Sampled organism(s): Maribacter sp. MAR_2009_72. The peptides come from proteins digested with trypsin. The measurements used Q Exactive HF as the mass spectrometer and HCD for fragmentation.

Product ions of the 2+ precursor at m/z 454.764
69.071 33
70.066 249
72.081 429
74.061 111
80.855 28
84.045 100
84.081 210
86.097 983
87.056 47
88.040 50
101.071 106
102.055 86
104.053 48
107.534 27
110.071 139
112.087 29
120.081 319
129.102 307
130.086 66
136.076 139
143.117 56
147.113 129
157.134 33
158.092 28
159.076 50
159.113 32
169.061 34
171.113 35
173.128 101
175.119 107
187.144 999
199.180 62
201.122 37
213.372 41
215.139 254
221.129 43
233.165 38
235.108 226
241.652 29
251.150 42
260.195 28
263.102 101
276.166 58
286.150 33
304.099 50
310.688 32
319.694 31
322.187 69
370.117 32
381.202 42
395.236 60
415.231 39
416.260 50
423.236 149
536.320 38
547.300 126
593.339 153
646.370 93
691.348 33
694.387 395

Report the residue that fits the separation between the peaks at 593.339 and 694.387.
A residue mass of 101.048, that of threonine (T), matches the observed gap of 101.048.

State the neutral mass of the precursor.
M = (m/z − 1.00728) × 2 = 907.513 Da.

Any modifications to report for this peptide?
Negative.

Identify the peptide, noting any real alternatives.
TLTGLFTR
Conf.: firm, 99%

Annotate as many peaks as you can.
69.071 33 none
70.066 249 none
72.081 429 none
74.061 111 a1
80.855 28 none
84.045 100 none
84.081 210 none
86.097 983 imm. L/I
87.056 47 none
88.040 50 none
101.071 106 none
102.055 86 none
104.053 48 none
107.534 27 none
110.071 139 none
112.087 29 imm. R-NH3
120.081 319 imm. F
129.102 307 none
130.086 66 none
136.076 139 none
143.117 56 internal GL-CO
147.113 129 none
157.134 33 none
158.092 28 y1-NH3
159.076 50 internal TG
159.113 32 none
169.061 34 none
171.113 35 internal GL
173.128 101 none
175.119 107 y1
187.144 999 a2
199.180 62 none
201.122 37 none
213.372 41 none
215.139 254 b2
221.129 43 none
233.165 38 none
235.108 226 none
241.652 29 none
251.150 42 none
260.195 28 none
263.102 101 none
276.166 58 y2
286.150 33 none
304.099 50 none
310.688 32 none
319.694 31 none
322.187 69 none
370.117 32 none
381.202 42 none
395.236 60 y7-H2O²⁺
415.231 39 none
416.260 50 none
423.236 149 y3
536.320 38 y4
547.300 126 none
593.339 153 y5
646.370 93 none
691.348 33 none
694.387 395 y6

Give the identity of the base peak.
The peak at m/z 187.144 is the ion a2, which here means the first 2 residues (TL), charge 1+, minus CO.

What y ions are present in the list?
y1, y2, y3, y4, y5 and y6.